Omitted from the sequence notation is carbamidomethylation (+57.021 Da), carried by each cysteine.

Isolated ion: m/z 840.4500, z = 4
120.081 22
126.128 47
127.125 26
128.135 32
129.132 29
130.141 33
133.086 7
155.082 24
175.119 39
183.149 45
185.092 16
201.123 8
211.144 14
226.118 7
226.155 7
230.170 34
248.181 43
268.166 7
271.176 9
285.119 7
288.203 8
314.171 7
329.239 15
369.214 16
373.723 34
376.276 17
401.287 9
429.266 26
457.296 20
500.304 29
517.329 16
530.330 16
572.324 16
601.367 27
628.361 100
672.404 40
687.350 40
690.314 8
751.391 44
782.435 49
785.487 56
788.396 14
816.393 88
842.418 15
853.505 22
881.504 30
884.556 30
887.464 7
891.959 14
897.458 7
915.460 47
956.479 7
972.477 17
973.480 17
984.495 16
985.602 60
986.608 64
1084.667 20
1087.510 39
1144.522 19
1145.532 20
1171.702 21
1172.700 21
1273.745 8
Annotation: {"175.12": "y1", "288.20": "y2", "401.29": "y3", "530.33": "y4", "601.37": "y5", "672.40": "y6", "785.49": "y7", "884.56": "y8", "985.60": "y9", "1084.67": "y10", "1171.70": "y11", "271.18": "b3", "628.36": "y12-17^2", "314.17": "int(AEL)", "986.61": "y9+i", "1172.70": "y11+i"}
Putative IDs:
1) AAKVLVDMSRVQDDEVGDGTTSVTVLAAELLR, 0.90
PTMs: none
Chemical formula: C142H244N40O51S
Theoretical neutral mass: 3357.7450 Da
Share of listed intensity explained: 32%
Residues whose order the peaks leave open: A1-K3, V4-T21

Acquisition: Organism: Homo sapiens. Experimental condition: material: induced sputum supernatant. For these spectra the fragmentation method was HCD.